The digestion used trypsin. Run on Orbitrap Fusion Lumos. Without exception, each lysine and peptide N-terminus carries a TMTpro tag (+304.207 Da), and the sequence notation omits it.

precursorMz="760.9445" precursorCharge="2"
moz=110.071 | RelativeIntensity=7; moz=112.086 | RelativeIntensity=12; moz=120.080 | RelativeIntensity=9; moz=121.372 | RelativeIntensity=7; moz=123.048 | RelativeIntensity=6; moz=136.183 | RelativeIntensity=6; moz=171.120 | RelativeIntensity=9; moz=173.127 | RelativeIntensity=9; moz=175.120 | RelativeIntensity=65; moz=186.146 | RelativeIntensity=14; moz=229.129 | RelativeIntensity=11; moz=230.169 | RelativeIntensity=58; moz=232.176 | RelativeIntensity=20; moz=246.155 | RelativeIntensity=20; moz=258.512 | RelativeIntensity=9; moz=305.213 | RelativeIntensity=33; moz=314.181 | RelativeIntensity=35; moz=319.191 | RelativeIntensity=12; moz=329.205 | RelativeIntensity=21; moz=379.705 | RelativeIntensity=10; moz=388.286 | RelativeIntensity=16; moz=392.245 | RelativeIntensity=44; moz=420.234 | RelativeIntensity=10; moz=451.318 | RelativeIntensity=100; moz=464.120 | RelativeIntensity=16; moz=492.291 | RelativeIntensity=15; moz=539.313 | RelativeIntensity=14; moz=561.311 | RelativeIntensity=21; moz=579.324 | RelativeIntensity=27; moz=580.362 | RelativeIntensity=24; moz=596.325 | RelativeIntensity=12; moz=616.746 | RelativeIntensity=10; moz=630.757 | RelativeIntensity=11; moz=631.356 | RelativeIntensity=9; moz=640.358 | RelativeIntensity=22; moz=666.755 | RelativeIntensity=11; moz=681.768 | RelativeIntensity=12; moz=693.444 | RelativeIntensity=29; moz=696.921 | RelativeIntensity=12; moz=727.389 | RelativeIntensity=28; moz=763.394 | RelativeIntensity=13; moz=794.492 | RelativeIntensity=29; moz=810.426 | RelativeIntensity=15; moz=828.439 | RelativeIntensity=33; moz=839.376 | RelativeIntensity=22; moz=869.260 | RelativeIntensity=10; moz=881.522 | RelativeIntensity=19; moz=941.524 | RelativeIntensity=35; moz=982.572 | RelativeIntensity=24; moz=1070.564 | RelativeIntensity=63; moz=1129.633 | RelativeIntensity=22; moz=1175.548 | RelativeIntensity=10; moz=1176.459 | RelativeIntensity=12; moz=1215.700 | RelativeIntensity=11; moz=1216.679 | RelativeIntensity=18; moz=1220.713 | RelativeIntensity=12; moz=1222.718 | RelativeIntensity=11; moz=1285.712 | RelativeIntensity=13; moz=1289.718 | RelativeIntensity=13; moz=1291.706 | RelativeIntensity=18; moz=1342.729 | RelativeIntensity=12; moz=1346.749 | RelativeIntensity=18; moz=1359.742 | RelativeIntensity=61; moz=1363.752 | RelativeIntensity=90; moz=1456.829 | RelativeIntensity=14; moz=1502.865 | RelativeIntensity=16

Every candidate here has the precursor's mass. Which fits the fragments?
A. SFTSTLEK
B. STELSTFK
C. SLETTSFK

A - SFTSTLEK.

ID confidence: almost certain, 99%
Assigned peaks:
ion	m/z
Imm-F	120.080
cleaved tag	305.213
b1	392.245
y1	451.318
b2	539.313
y2	580.362
b3	640.358
y3	693.444
b4	727.389
y4	794.492
b5-H2O	810.426
b5	828.439
y5	881.522
b6	941.524
y6	982.572
b7	1070.564
y7	1129.633